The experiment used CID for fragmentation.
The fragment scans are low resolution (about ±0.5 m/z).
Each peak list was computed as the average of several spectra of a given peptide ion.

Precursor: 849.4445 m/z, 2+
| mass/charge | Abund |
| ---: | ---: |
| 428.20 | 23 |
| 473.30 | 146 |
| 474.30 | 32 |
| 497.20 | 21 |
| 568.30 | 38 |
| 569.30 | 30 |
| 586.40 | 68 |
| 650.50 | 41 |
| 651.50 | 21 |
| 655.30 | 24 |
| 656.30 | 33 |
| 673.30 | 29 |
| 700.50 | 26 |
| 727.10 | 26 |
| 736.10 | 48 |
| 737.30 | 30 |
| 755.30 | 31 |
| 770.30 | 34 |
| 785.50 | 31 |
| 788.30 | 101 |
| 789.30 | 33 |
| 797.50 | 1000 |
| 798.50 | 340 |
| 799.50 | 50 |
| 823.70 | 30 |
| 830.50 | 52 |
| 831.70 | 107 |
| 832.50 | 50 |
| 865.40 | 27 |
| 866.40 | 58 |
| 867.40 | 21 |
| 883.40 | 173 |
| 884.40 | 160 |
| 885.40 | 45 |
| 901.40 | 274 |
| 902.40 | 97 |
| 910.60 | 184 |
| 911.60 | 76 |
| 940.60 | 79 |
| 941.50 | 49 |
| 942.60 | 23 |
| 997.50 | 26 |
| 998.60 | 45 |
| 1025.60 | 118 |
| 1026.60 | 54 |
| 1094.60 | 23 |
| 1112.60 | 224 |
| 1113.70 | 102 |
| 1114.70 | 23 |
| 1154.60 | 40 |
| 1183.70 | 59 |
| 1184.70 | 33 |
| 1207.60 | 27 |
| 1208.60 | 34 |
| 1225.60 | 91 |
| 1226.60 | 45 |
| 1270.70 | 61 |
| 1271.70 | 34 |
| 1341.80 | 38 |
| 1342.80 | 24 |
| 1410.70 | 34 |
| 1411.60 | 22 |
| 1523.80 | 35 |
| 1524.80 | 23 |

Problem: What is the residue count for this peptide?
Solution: The peptide is 16 residues long.

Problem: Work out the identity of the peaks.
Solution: y4 = 473.30, y6 +NL = 700.50, y7 +P = 797.50, y8 +L = 910.60, y9 +D = 1025.60, y10 +S = 1112.60, y11 +A = 1183.70, y12 +S = 1270.70, y13 +A = 1341.80, y14 2+ +E = 736.10, b4 = 428.20, b7 +SAS = 673.30, b8 +D = 788.30, b9 +L = 901.40, b10 +P = 998.60, b12 +NL = 1225.60, b14 +GQ = 1410.70, b15 +L = 1523.80, b5-H2O = 497.20, b6-H2O = 568.30, b7-H2O = 655.30, b7-NH3 = 656.30, b8-H2O = 770.30, b9-H2O = 883.40, b12-H2O = 1207.60, b12-NH3 = 1208.60, y4 isotope = 474.30, b8 isotope = 789.30, y7 isotope = 798.50, b9 isotope = 902.40, y8 isotope = 911.60, y9 isotope = 1026.60, y10 isotope = 1113.70, y11 isotope = 1184.70, b12 isotope = 1226.60, y12 isotope = 1271.70, y13 isotope = 1342.80, b14 isotope = 1411.60, b15 isotope = 1524.80

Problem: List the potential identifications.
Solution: {"NIEASASDLPNLGQLR": 0.99}

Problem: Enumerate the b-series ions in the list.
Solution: b4, b7, b8, b9, b10, b12, b14 and b15.

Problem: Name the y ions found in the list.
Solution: y4, y6, y7, y8, y9, y10, y11, y12, y13 and y14.

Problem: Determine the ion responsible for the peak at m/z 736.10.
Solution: m/z 736.10: y14 2+, the last 14 residues (EASASDLPNLGQLR), charge 2+.